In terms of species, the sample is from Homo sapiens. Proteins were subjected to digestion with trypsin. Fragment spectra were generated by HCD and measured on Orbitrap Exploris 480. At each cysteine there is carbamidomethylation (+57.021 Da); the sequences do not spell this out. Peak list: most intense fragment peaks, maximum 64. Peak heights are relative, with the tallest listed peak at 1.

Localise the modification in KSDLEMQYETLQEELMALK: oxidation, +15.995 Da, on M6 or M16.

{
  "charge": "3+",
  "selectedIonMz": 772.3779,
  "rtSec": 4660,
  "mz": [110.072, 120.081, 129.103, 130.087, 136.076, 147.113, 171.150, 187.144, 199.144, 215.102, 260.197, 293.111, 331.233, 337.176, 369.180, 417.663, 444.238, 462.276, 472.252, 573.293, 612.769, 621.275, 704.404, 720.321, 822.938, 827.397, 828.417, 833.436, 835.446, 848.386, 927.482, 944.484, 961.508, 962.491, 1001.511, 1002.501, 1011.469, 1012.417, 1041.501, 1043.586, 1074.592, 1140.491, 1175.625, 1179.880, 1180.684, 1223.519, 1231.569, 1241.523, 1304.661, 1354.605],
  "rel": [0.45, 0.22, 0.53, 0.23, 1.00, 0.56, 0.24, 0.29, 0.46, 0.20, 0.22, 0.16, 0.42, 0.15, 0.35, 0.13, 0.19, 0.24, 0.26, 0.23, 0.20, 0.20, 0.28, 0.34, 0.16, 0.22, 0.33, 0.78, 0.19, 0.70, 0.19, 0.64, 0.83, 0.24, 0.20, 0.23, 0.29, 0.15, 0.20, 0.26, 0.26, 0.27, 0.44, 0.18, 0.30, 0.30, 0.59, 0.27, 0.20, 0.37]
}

The observation of y(7) at 833.436, b(7) at 848.386 and y(8) at 961.508 is consistent with M6 and inconsistent with M16. The site is M6: KSDLEM[+15.9949]QYETLQEELMALK.

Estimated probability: 99%
Annotation:
129.103 → y(1)-H2O
130.087 → y(1)-NH3
136.076 → Y immonium
147.113 → y(1)
260.197 → y(2)
293.111 → int(YE)
331.233 → y(3)
444.238 → b(4)
462.276 → y(4)
472.252 → y(8)-H2O++
573.293 → b(5)
612.769 → b(10)-NH3++
621.275 → b(10)++
704.404 → y(6)
720.321 → b(6)
833.436 → y(7)
848.386 → b(7)
944.484 → y(8)-NH3
961.508 → y(8)
1041.501 → y(17)-H2O++
1074.592 → y(9)
1140.491 → b(9)
1175.625 → y(10)
1223.519 → b(10)-H2O
1241.523 → b(10)
1304.661 → y(11)
1354.605 → b(11)